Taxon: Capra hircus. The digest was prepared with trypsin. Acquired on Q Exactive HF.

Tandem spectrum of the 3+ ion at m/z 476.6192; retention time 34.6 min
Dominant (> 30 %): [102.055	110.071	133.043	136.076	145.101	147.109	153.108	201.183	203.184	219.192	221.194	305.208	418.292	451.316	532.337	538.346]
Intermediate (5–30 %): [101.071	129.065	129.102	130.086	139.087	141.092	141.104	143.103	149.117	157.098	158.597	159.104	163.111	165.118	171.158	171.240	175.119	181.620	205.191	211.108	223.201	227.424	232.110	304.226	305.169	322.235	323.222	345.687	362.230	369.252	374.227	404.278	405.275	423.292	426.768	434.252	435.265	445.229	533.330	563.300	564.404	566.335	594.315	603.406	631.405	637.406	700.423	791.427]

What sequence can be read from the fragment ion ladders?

Precursor m/z 476.6192 at 3+ works out to 1426.836 Da neutral mass.

y ions, from the C-terminus, starting at water plus a proton (19.018):
y1 451.316: +432.298 = K(+304.21)
y2 538.346: +87.030 = S
y3 637.406: +99.060 = V
From the last y ion to the whole peptide (MH+): 790.44 = a gap of unknown composition

Here is the b series, read from the N-terminus and starting from a proton (1.007):
b1 418.292: +417.285 = L/I with the terminal +304.21
b2 532.337: +114.045 = N
b3 631.405: +99.068 = V
b4 791.427: +160.022 = C(+57.02)
From the last b ion to the whole peptide (MH+, less water): 618.41 = a gap of unknown composition

The sequence assigned to this spectrum is [iTRAQ8plex]-LNVC[Carbamidomethyl]VSK[iTRAQ8plex], and its computed mass is 1426.843 Da. These steps cannot tell L from I.

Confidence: secure, 98%
Annotated peaks:
133.04  Imm-C(cam)
305.21  tag ion
418.29  b1
451.32  y1
532.34  b2
538.35  y2
603.41  a3
631.41  b3
637.41  y3
791.43  b4